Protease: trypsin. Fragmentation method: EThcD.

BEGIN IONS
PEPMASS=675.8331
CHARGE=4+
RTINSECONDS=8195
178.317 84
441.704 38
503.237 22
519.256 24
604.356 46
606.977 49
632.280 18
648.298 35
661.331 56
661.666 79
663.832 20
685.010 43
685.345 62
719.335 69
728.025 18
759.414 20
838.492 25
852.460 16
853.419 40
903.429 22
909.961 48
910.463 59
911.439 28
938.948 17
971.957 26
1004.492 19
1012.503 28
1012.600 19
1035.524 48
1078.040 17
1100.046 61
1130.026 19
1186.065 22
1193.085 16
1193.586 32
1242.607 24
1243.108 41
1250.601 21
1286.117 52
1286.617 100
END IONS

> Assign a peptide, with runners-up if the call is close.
{"EALKWNHGPFEIPADIYAEWDAK": "95%"}

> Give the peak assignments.
519.256 = y4, 648.298 = y5 +E, 719.335 = y6 +A, 441.704 = y7++ +Y, 911.439 = y16++, 1130.026 = y19++ +WNH, 503.237 = z4, 632.280 = z5 +E, 903.429 = z16++, 971.957 = z17++ +H, 1186.065 = z20++ +KWN, 1242.607 = z21++ +L, 853.419 = b15++, 909.961 = b16++ +I, 606.977 = b16+++, 661.331 = b17+++ +Y, 685.010 = b18+++ +A, 728.025 = b19+++ +E, 759.414 = c6, 663.832 = c11++, 1035.524 = c18++, 1100.046 = c19++ +E, 1193.085 = c20++ +W, 661.666 = b17+++ isotope, 685.345 = b18+++ isotope, 910.463 = b16++ isotope, 1193.586 = c20++ isotope, 1243.108 = z21++ isotope

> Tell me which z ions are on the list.
z4, z5, z16, z17, z20 and z21.

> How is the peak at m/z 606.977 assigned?
What appears at m/z 606.977 is b16+++, namely the first 16 residues (EALKWNHGPFEIPADI), charge 3+.